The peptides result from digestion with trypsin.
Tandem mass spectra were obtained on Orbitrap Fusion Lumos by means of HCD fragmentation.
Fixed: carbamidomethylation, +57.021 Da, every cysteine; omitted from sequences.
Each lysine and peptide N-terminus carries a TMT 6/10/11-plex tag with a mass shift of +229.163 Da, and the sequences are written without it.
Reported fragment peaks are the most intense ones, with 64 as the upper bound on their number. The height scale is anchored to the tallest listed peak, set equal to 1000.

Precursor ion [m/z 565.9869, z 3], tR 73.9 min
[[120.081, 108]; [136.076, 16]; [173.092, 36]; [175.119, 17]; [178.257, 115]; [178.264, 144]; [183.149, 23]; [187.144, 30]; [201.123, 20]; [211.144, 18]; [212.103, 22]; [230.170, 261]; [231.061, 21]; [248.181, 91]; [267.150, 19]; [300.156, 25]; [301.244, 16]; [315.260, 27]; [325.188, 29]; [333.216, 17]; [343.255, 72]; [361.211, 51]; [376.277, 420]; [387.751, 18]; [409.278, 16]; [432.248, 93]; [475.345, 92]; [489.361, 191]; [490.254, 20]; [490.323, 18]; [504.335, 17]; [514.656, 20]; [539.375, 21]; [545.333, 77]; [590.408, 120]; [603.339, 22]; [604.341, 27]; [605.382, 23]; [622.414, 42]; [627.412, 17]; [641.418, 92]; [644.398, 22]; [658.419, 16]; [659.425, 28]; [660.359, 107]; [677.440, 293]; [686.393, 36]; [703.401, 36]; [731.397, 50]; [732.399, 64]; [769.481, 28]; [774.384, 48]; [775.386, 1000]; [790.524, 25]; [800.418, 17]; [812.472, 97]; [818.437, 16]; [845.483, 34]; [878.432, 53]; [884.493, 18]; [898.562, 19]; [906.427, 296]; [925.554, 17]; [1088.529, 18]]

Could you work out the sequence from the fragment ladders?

The neutral mass calculated from the precursor m/z 565.9869 and charge 3+ is 1694.939 Da.

y series read C-terminus first; origin at water plus a proton (19.018):
y1 376.277: +357.259 = K(+229.16)
y2 489.361: +113.084 = L/I
y3 590.408: +101.047 = T
y4 677.440: +87.032 = S
y5 790.524: +113.084 = L/I
How far from the last y ion to MH+? 905.42 = a gap, left open

Beginning at a proton (1.007), read the b ions from the N-terminus:
b1 361.211: +360.204 = M with the terminal +229.16
b2 432.248: +71.037 = A
b3 545.333: +113.085 = L/I
b4 660.359: +115.026 = D
b5 775.386: +115.027 = D
b6 906.427: +131.041 = M

matched_peptide = MALDDMISTLK; calculated_mass = 1694.935 Da. The masses do not tell L from I, so that choice is not read from the ladders.

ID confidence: 0.99
Marked peaks:
| m/z | ion |
|---|---|
| 376.277 | y1 |
| 489.361 | y2 |
| 590.408 | y3 |
| 677.440 | y4 |
| 790.524 | y5 |
| 361.211 | b1 |
| 432.248 | b2 |
| 545.333 | b3 |
| 660.359 | b4 |
| 775.386 | b5 |
| 906.427 | b6 |
| 659.425 | y4-H2O |
| 1088.529 | b8-H2O |
| 333.216 | a1 |
| 878.432 | a6 |
| 201.123 | internal-IS |
| 231.061 | internal-DD |
| 300.156 | internal-ALD |
| 230.170 | tag ion |